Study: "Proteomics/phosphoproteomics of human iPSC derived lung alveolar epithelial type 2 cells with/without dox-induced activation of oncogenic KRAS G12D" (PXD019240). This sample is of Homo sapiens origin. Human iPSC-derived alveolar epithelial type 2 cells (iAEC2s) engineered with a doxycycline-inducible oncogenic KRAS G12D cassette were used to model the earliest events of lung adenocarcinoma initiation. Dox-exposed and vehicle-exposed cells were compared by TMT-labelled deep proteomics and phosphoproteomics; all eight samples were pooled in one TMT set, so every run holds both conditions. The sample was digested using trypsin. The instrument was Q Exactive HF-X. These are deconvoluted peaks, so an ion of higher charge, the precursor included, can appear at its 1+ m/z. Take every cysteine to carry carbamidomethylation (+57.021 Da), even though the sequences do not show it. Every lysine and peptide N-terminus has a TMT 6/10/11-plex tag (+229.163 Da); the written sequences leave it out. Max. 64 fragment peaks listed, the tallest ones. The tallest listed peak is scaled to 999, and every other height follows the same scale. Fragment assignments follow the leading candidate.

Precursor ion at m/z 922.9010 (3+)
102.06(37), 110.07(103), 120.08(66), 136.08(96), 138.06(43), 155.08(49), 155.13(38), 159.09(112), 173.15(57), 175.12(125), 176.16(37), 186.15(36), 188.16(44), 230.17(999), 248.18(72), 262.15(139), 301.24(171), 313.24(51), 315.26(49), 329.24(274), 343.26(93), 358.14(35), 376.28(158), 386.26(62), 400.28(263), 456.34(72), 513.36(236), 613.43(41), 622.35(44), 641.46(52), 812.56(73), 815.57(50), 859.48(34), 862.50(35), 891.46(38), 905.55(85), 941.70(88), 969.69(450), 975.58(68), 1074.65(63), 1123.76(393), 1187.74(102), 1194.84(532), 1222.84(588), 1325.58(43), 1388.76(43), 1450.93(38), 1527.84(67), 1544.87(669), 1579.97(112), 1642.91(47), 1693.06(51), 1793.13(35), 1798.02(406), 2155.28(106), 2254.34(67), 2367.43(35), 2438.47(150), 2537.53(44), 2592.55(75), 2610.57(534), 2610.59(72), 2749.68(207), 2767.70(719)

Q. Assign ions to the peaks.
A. 102.06: imm. E, 155.08: internal-PG, 175.12: y1, 230.17: tag ion, 262.15: y2, 301.24: a1, 329.24: b1, 358.14: internal-PME, 400.28: b2, 513.36: b3, 641.46: internal-AIVK, 862.50: y5, 941.70: a5, 969.69: b5, 975.58: y6, 1074.65: y7, 1123.76: b7, 1187.74: y8, 1194.84: a8, 1222.84: b8, 1450.93: b10, 1527.84: y11-NH3, 1544.87: y11, 1579.97: b11, 1693.06: b12, 1798.02: y14, 2155.28: y15, 2254.34: y16, 2367.43: y17, 2438.47: y18

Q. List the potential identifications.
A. VAIVKPGVPMEIVLNKESR (confidence 99%)

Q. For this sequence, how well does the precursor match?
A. We calculate m/z 922.9009, so the error is +0.1 ppm.

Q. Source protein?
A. Hypoxia up-regulated protein 1 (HYOU1, Q9Y4L1), residues 47 to 65.

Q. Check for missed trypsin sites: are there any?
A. Missed cleavages: 1; C-terminal to K16.